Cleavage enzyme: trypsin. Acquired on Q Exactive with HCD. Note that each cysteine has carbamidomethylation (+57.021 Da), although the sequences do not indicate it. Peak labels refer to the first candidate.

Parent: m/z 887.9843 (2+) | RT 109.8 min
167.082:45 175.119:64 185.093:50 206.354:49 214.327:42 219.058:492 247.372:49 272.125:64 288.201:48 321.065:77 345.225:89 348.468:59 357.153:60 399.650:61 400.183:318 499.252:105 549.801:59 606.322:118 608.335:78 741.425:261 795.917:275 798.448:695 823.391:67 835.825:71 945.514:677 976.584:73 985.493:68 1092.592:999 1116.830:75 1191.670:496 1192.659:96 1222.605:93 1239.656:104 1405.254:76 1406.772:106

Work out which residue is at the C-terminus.
Arginine, i.e. R.

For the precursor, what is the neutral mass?
Evaluating 2 × (m/z − 1.00728) gives 1773.954 Da.

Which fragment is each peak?
y1 +R 175.119 | y3 +AV 345.225 | y7 741.425 | y8 +G 798.448 | y9 +F 945.514 | y10 +F 1092.592 | y15++ 795.917 | internal PS-H2O 167.082 | internal PS 185.093 | internal PSS 272.125 | internal PSSQ 400.183 | internal PSSQV 499.252

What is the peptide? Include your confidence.
LAPSSQVFFGPALDAVR, almost certain

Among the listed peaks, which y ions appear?
y1, y3, y7, y8, y9, y10 and y15.

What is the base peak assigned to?
That peak, m/z 1092.592, is y10: the last 10 residues (FFGPALDAVR), charge 1+.

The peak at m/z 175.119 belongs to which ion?
Ion: y1. m/z: 175.119. Corresponds to the last residue (R), charge 1+.

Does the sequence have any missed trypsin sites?
Missed cleavages: none.